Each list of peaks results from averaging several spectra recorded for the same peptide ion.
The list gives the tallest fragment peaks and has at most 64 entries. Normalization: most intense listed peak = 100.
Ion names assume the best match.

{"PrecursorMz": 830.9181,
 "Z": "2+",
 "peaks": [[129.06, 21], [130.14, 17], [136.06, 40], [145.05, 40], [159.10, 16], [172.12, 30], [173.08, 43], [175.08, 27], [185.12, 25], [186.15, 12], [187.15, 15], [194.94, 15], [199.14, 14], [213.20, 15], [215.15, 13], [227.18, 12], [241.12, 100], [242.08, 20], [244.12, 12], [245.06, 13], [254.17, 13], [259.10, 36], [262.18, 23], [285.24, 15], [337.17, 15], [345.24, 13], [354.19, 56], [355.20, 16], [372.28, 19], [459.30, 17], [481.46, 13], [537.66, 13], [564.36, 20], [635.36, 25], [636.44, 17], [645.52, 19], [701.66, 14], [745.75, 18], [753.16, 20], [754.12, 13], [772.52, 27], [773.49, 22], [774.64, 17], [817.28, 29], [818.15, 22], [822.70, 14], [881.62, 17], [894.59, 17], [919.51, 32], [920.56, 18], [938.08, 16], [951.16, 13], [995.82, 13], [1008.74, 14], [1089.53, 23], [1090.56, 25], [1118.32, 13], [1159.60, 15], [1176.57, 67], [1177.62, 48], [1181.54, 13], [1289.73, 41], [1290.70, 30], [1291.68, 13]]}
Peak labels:
262.18  y2
564.36  y5
635.36  y6
772.52  y7
919.51  y8
1089.53  y10
1176.57  y11
1289.73  y12
645.52  y12 2+
172.12  b2
259.10  b3
372.28  b4
129.06  y1-H2O
1159.60  y11-NH3
241.12  b3-H2O
354.19  b4-H2O
920.56  y8 M+1
1177.62  y11 M+1
1290.70  y12 M+1
Ranked matches:
  NGSIISGIFHATNSDK	0.99
Matched intensity: 45%
Order not shown by the fragments: N1-G2, G7-I8, T12-S14, D15-K16

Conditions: Source organism: Zea mays. The method of fragmentation was HCD. Fragment masses are of low resolution, good to about 0.5 m/z.